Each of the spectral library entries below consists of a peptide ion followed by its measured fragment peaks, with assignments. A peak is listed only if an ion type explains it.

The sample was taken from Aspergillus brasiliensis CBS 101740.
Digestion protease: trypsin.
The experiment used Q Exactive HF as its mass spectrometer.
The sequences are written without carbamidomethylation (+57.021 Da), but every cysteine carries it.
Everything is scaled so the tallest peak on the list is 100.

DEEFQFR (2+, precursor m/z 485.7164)
[84.045,67][imm(E-H2O)] [88.040,39][a1]
[101.072,32][imm(Q)] [102.055,46][imm(E)]
[120.081,96][imm(F)] [158.091,33][y1-NH3]
[175.119,100][y1] [217.081,92][a2]
[245.077,65][b2] [322.184,46][y2]
[433.218,33][y3-NH3] [450.248,35][y3]
[597.312,42][y4] [726.356,65][y5]
Probability correct: 0.99